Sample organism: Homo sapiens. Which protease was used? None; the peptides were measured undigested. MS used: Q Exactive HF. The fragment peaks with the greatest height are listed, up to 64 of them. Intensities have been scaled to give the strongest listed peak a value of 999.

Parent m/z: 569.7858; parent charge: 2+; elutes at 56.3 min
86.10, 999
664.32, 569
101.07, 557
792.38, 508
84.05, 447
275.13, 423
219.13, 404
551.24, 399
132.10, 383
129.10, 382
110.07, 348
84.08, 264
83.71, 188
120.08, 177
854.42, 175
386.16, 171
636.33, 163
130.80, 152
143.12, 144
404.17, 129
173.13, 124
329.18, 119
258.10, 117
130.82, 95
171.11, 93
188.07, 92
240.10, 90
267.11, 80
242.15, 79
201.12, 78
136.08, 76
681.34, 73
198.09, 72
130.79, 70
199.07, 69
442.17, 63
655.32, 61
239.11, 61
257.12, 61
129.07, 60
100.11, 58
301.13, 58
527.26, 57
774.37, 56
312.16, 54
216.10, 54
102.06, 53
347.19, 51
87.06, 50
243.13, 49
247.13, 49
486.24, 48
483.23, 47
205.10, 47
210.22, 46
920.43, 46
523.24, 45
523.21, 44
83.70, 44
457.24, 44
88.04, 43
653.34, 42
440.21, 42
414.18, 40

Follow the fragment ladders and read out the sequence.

For precursor m/z 569.7858 and charge 2+: neutral mass 1137.557 Da.

Series: y; read from: C-terminus; start: water plus a proton (19.018):
y1 132.10: +113.08 = L/I
y2 219.13: +87.03 = S
y3 347.19: +128.06 = Q
The gap from the last y ion to the whole peptide (MH+) is 791.37, which corresponds to a stretch that the mass alone does not identify

Here is the b series, read from the N-terminus and starting from a proton (1.007):
b2 275.13: +274.12 = a mass that would fit H + H
b3 404.17: +129.04 = E
b4 551.24: +147.07 = F
b5 664.32: +113.08 = L/I
b6 792.38: +128.06 = Q
b7 920.43: +128.05 = Q
From the end of the b ladder to the whole peptide (MH+, less water): 200.12 = possibly L/I + S, or T + V

These singly charged ions give only part of the sequence: [gap 274.12]EFLQQSL. L stands for leucine or isoleucine, which have the same mass.

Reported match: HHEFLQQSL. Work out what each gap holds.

274.12 Da is HH, whose residues add up to 274.118.
The peptide's calculated mass is 1137.557 Da.

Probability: 0.99
Fragment ions: imm. E-H2O (84.05) | imm. L/I (86.10) | imm. Q (101.07) | imm. E (102.06) | imm. H (110.07) | imm. F (120.08) | y1 (132.10) | internal QS-H2O (198.09) | y2-H2O (201.12) | internal QS (216.10) | y2 (219.13) | internal HE-CO (239.11) | internal LQ (242.15) | a2 (247.13) | internal QQ (257.12) | internal HE (267.11) | b2 (275.13) | y3-H2O (329.18) | y3 (347.19) | b3-H2O (386.16) | b3 (404.17) | internal HEF (414.18) | y4-H2O (457.24) | a4 (523.24) | internal HEFL (527.26) | b4 (551.24) | a5 (636.33) | b5 (664.32) | b6-H2O (774.37) | b6 (792.38) | b7 (920.43)